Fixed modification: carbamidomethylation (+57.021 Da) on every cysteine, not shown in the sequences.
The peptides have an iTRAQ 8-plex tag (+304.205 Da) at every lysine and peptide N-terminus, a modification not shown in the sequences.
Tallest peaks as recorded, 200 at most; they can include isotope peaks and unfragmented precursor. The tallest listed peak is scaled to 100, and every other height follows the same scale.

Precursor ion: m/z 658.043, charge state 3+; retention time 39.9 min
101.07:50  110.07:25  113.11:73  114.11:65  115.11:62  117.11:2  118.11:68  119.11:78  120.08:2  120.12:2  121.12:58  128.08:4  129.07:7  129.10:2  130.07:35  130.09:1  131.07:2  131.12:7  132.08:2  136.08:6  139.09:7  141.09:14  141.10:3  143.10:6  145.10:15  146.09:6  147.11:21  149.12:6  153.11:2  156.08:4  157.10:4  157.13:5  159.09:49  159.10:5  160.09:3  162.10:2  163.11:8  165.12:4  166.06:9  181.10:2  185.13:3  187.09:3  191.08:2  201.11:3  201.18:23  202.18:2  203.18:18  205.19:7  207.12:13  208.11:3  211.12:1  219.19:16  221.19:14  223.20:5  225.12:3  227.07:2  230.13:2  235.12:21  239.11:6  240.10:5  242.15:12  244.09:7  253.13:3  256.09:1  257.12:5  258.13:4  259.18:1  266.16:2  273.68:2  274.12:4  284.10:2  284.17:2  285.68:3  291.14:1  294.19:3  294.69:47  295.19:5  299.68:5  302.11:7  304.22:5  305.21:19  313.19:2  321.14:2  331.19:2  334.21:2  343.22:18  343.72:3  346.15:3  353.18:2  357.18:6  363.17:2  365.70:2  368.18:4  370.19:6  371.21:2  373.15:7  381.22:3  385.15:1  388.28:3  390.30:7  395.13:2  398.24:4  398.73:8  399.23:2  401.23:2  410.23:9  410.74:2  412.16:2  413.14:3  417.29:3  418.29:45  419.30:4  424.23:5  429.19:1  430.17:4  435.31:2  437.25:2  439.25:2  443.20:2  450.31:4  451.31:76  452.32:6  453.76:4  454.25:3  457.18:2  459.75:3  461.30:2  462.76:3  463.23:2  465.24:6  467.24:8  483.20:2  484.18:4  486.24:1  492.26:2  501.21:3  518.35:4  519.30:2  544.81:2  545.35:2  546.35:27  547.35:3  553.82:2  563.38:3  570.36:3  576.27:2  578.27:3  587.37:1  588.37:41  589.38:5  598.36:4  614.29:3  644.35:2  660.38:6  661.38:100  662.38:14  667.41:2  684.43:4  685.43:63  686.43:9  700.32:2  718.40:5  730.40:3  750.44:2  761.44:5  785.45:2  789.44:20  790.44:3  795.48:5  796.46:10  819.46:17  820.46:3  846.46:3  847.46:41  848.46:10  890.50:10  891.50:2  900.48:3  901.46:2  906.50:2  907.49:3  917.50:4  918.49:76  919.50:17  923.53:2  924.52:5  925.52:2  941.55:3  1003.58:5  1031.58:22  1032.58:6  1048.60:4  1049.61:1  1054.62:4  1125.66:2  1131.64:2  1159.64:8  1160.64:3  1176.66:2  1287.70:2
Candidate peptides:
1. LQDWALQQPHK: confident
Mods: only the fixed ones; Elemental formula: C76[13C]14H142N24[15N]2O23; Theoretical neutral mass: 1971.1152 Da; Matched intensity: 72%; Bonds covered: 10 of 10; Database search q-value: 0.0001; Measured neutral mass: 1971.107 Da
Peak identities: immonium Q (101.07) | immonium H (110.07) | reporter ion (113.11) | reporter ion (114.11) | reporter ion (115.11) | reporter ion (117.11) | reporter ion (118.11) | reporter ion (119.11) | reporter ion (120.12) | reporter ion (121.12) | internal-AL-CO (157.13) | immonium W (159.09) | immonium W iso1 (160.09) | internal-AL (185.13) | internal-PH-CO (207.12) | internal-PH (235.12) | internal-LQ (242.15) | internal-QD (244.09) | internal-QQ (257.12) | internal-DW-CO (274.12) | y2++ (294.69) | y2++ iso1 (295.19) | internal-DW (302.11) | whole tag (305.21) | internal-ALQ (313.19) | y3++ (343.22) | y3++ iso1 (343.72) | internal-DWA (373.15) | a1+ (390.30) | y4-NH3++ (398.73) | y4-NH3++ iso1 (399.23) | b1+ (418.29) | b1+ iso1 (419.30) | internal-QDW (430.17) | y1+ (451.31) | y1+ iso1 (452.32) | y5-NH3++ (462.76) | internal-DWAL (486.24) | internal-QDWA (501.21) | a2+ (518.35) | y6-NH3++ (519.30) | b2+ (546.35) | b2+ iso1 (547.35) | y2-H2O+ (570.36) | y2+ (588.37) | y2+ iso1 (589.38) | b3-NH3+ (644.35) | b3+ (661.38) | b3+ iso1 (662.38) | y3-H2O+ (667.41) | y3+ (685.43) | y3+ iso1 (686.43) | y4-H2O+ (795.48) | y4-NH3+ (796.46) | a4+ (819.46) | a4+ iso1 (820.46) | b4+ (847.46) | b4+ iso1 (848.46) | a5+ (890.50) | a5+ iso1 (891.50) | b5-H2O+ (900.48) | b5-NH3+ (901.46) | b5+ (918.49) | b5+ iso1 (919.50) | y5-NH3+ (924.52) | y5-NH3+ iso1 (925.52) | y5+ (941.55) | a6+ (1003.58) | b6+ (1031.58) | b6+ iso1 (1032.58) | y6+ (1054.62) | y7+ (1125.66) | a7+ (1131.64) | b7+ (1159.64) | b7+ iso1 (1160.64) | b8+ (1287.70)

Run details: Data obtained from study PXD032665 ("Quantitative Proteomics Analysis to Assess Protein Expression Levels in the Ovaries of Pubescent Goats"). This one is from Capra hircus. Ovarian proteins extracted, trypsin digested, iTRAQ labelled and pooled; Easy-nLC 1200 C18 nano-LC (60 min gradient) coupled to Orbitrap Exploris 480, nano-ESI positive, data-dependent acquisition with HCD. Conditions of this sample: strain: Anhui white goat; material: ovary; itraq mix: prepubertal and pubertal ovaries. Digestion of the proteins employed trypsin.